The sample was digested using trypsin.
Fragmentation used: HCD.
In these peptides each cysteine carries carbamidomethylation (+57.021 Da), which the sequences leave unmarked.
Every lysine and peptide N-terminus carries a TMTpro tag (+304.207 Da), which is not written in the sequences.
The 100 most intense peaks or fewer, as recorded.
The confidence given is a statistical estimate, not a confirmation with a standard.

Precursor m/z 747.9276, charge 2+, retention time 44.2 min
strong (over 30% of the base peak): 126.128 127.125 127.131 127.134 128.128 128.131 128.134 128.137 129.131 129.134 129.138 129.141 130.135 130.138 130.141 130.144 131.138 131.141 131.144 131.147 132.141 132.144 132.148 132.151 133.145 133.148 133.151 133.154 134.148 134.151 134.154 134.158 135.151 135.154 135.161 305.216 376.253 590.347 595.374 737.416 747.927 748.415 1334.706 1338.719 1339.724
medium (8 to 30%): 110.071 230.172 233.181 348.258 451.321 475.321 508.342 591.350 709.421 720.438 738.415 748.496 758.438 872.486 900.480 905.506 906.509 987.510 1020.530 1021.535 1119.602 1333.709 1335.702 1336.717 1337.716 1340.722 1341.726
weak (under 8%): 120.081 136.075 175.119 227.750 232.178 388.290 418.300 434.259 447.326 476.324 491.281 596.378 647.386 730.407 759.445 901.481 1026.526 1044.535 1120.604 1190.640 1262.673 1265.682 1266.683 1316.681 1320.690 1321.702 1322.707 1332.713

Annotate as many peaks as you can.
- y1 +K, 451.321
- y2 +G, 508.342
- y3 +S, 595.374
- y4 +Y, 758.438
- y5 +F, 905.506
- y6 +D, 1020.530
- y7 +V, 1119.602
- b1 +A, 376.253
- b2 +V, 475.321
- b3 +D, 590.347
- b4 +F, 737.416
- b5 +Y, 900.480
- b6 +S, 987.510
- b7 +G, 1044.535
- b7-H2O, 1026.526
- a1, 348.258
- a2, 447.326
- a4, 709.421
- a5, 872.486
- prec++, 747.927
- immonium F, 120.081
- immonium Y, 136.075
- tag ion, 305.216
- reporter, 126.128
- reporter, 127.125
- reporter, 127.131
- reporter, 127.134
- reporter, 128.128
- reporter, 128.131
- reporter, 128.134
- reporter, 128.137
- reporter, 129.131
- reporter, 129.134
- reporter, 129.138
- reporter, 129.141
- reporter, 130.135
- reporter, 130.138
- reporter, 130.141
- reporter, 130.144
- reporter, 131.138
- reporter, 131.141
- reporter, 131.144
- reporter, 131.147
- reporter, 132.141
- reporter, 132.144
- reporter, 132.148
- reporter, 132.151
- reporter, 133.145
- reporter, 133.148
- reporter, 133.151
- reporter, 133.154
- reporter, 134.148
- reporter, 134.151
- reporter, 134.154
- reporter, 134.158
- reporter, 135.151
- reporter, 135.154
- reporter, 135.161
- b2 isotope, 476.324
- b3 isotope, 591.350
- y3 isotope, 596.378
- b4 isotope, 738.415
- y4 isotope, 759.445
- b5 isotope, 901.481
- y5 isotope, 906.509
- y6 isotope, 1021.535
- y7 isotope, 1120.604

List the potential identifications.
AVDFYSGK
Estimated probability: 0.99

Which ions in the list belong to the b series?
b1, b2, b3, b4, b5, b6 and b7.

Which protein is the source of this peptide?
Beta-alanine-activating enzyme (AASDH, Q4L235), residues 796 to 803.

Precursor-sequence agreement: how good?
Error in ppm: +2.1 (calculated m/z 747.9260).